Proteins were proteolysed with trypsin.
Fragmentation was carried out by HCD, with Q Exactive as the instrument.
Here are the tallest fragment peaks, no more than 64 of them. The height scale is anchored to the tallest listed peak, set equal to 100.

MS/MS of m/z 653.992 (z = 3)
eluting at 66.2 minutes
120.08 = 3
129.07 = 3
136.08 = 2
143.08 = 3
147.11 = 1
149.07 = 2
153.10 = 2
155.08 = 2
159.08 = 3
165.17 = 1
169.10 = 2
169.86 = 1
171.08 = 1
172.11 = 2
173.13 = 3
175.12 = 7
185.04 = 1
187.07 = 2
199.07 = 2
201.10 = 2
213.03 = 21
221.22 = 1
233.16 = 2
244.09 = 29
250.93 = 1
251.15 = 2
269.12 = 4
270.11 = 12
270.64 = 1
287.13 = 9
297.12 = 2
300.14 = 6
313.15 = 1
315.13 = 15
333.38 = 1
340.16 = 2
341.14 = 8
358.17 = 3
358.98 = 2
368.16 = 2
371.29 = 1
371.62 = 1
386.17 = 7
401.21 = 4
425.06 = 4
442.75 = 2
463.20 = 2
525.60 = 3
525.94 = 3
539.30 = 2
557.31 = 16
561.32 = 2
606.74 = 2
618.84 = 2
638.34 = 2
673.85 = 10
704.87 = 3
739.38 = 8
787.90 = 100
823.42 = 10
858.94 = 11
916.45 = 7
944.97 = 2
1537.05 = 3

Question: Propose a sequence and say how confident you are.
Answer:
- AGDAAPMAYVELVDRPER, high

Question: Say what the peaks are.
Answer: 175.12 y1 +R, 401.21 y3 +PE, 557.31 y4 +R, 442.75 y7^2 +LVD, 638.34 y10^2 +YVE, 673.85 y11^2 +A, 739.38 y12^2 +M, 787.90 y13^2 +P, 823.42 y14^2 +A, 858.94 y15^2 +A, 916.45 y16^2 +D, 944.97 y17^2 +G, 129.07 b2 +AG, 244.09 b3 +D, 315.13 b4 +A, 386.17 b5 +A, 287.13 y2-17, 539.30 y4-18, 297.12 b4-18, 368.16 b5-18, 358.17 a5, 143.08 int. AA, 159.08 int. DA-28, 169.10 int. AP, 187.07 int. DA, 300.14 int. APM, 463.20 int. PMAY, 136.08 imm Y

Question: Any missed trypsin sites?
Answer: There are none.

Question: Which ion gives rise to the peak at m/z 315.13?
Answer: That peak, m/z 315.13, is b4: the first 4 residues (AGDA), charge 1+.